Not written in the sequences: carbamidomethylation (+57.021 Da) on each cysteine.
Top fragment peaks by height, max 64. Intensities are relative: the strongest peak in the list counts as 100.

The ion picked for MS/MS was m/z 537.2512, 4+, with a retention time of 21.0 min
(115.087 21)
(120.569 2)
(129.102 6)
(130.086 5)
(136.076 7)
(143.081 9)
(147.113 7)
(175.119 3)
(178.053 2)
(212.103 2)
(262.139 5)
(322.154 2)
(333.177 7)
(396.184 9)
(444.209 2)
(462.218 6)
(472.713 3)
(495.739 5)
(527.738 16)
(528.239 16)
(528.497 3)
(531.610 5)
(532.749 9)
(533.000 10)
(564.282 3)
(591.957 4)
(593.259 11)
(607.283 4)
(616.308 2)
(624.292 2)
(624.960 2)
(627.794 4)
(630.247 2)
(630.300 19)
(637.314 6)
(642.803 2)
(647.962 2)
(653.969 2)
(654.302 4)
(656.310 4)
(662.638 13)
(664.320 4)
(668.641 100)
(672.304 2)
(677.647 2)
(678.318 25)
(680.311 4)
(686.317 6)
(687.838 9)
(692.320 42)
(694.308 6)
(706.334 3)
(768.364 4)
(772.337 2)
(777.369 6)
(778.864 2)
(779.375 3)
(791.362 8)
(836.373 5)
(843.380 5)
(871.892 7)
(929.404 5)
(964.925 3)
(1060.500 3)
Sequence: AADDRNETGRPATPTMEADK, 0.99
Modified residues: none; Formula: C85H140N28O35S; Monoisotopic mass: 2144.9757 Da; Share of listed intensity explained: 68%; Backbone bonds with an ion: 15 of 19; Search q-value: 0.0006; Protein: Condensin complex subunit dpy-26 (dpy-26, G5EGE9); Taxon: Caenorhabditis elegans; Precursor neutral mass: 2144.976 Da; Residues whose order the peaks leave open: R5-E7, G9-R10, P11-A12
Peak assignments:
115.09: a2
129.10: y1-H2O
130.09: y1-NH3
143.08: b2
147.11: y1
262.14: y2
333.18: y3
396.18: y7++
444.21: y4-H2O
462.22: y4
532.75: p-H2O++++
533.00: p-NH3++++
591.96: y16+++
593.26: y5
627.79: b12++
630.30: y17+++
637.31: y12++
668.64: y18+++
678.32: b13++
687.84: y13++
692.32: y19+++
694.31: y6
768.36: b15-H2O++
777.37: b15++
791.36: y7
1060.50: y10

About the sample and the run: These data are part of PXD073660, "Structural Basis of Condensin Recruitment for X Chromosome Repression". Species sampled: Caenorhabditis elegans. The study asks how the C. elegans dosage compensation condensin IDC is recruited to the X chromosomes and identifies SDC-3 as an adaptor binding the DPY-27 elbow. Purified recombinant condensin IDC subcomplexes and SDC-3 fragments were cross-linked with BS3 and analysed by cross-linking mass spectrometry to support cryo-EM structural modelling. Conditions of this sample: treatment: BS3 cross-linking; dose: 0.5 mM BS3; extract: in-gel trypsin digest of cross-linked bands. The protease here was trypsin. MS/MS acquired on Orbitrap Ascend.